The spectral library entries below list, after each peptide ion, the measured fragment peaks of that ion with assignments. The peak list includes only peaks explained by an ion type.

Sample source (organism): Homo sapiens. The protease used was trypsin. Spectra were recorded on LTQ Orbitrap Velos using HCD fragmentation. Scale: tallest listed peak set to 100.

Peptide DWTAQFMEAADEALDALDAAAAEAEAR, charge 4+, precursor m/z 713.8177
{102.0547, 38} [Imm-E],
{104.0524, 36} [Imm-M],
{120.0804, 36} [Imm-F],
{159.0909, 13} [Imm-W],
{175.1180, 31} [y1+],
{185.1273, 15} [internal-AL],
{187.0707, 28} [internal-AD],
{201.0857, 13} [internal-EA],
{229.1163, 26} [internal-LD],
{245.0755, 27} [internal-DE],
{246.1549, 34} [y2+],
{274.1175, 39} [a2+],
{284.1017, 16} [b2-H2O+],
{300.1533, 38} [internal-ALD],
{301.1480, 18} [internal-TAQ],
{302.1116, 32} [b2+],
{316.1121, 33} [internal-ADE],
{375.1953, 14} [y3+],
{387.1459, 18} [internal-EAAD],
{403.1595, 21} [b3+],
{415.1779, 16} [internal-DALD],
{446.2333, 61} [y4+],
{456.1880, 19} [b4-H2O+],
{575.2743, 56} [y5+],
{646.3114, 91} [y6+],
{717.3480, 100} [y7+],
{749.3242, 34} [b6+],
{788.3875, 70} [y8+],
{859.4210, 39} [y9+],
{974.4512, 65} [y10+],
{1087.5275, 25} [y11+]
Assignment confidence: confident, 99%

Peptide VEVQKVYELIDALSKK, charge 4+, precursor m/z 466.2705
{101.0708, 11} [Imm-Q],
{102.0548, 43} [Imm-E],
{129.1017, 100} [y1-H2O+],
{130.0859, 8} [y1-NH3+],
{136.0752, 59} [Imm-Y],
{147.1119, 17} [y1+],
{201.1225, 94} [a2+],
{211.1071, 6} [b2-H2O+],
{216.1331, 41} [internal-SK],
{228.1331, 13} [internal-VQ],
{229.1172, 69} [b2+],
{275.2052, 12} [y2+],
{284.1582, 7} [b5-NH3++],
{293.1111, 10} [internal-YE],
{300.1533, 11} [internal-IDA],
{342.2006, 8} [internal-LID],
{344.2264, 7} [y3-H2O+],
{356.2269, 14} [internal-VQK],
{362.2380, 42} [y3+],
{392.1786, 9} [internal-VYE],
{475.3211, 19} [y4+],
{520.2719, 8} [internal-KVYE],
{546.3577, 31} [y5+],
{566.3275, 12} [b5-H2O+],
{661.3839, 80} [y6+],
{683.4017, 9} [b6+],
{759.4309, 17} [y13-NH3++],
{774.4659, 26} [y7+],
{887.5496, 13} [y8+],
{975.5071, 11} [b8+]
Assignment confidence: confident, 99%